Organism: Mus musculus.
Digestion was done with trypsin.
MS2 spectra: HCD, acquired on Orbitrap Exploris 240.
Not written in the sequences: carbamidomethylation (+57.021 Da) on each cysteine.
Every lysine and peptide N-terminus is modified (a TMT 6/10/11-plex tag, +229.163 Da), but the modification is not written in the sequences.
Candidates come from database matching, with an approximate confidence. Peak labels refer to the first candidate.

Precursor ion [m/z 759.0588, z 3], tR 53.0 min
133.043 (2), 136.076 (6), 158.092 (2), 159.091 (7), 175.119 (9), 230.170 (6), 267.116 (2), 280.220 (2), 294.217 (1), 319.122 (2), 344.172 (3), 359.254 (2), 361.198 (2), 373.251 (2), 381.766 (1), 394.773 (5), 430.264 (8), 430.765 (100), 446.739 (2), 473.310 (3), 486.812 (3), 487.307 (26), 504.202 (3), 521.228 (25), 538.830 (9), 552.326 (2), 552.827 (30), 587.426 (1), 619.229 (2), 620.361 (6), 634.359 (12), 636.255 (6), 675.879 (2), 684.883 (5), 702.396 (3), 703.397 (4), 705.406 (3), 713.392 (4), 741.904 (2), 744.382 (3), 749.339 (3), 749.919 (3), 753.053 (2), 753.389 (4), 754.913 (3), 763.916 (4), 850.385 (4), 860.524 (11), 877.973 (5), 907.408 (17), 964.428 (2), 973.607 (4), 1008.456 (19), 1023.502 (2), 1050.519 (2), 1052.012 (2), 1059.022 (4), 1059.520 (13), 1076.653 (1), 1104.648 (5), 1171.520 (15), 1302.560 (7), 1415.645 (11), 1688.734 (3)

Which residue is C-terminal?
Arginine, i.e. R.

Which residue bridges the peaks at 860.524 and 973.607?
gap=113.083; residue=leucine or isoleucine (L/I); residue mass=113.084

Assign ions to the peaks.
133.04 → imm. C(cam)
136.08 → imm. Y
158.09 → y(1)-NH3
159.09 → imm. W
175.12 → y(1)
230.17 → cleaved tag
294.22 → b(1) 2+
344.17 → y(2)-NH3
361.20 → y(2)
373.25 → b(3) 2+
430.77 → b(4) 2+
487.31 → b(5) 2+
504.20 → y(3)-NH3
521.23 → y(3)
552.83 → b(6) 2+
587.43 → b(1)
619.23 → y(4)-NH3
634.36 → b(7) 2+
636.26 → y(4)
675.88 → b(8)-H2O 2+
684.88 → b(8) 2+
713.39 → b(9) 2+
749.34 → y(5)
753.05 → precursor-H2O 3+
753.39 → precursor-NH3 3+
754.91 → b(10)-H2O 2+
763.92 → b(10) 2+
850.39 → y(6)
860.52 → b(4)
877.97 → b(12) 2+
907.41 → y(7)
973.61 → b(5)
1008.46 → y(8)
1076.65 → a(6)
1104.65 → b(6)
1171.52 → y(9)
1302.56 → y(10)
1415.65 → y(11)
1688.73 → y(14)

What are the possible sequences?
KGTDIMYTGTLDCWR (0.99)

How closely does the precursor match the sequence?
Calc. m/z 759.0587, error +0.1 ppm.

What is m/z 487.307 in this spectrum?
The ion b(5) 2+ gives the peak at m/z 487.307; it corresponds to the first 5 residues (KGTDI), charge 2+.

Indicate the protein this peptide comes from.
ADP/ATP translocase 2 (Slc25a5, P51881), residues 245 to 259.

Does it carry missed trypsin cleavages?
1 altogether: after K1.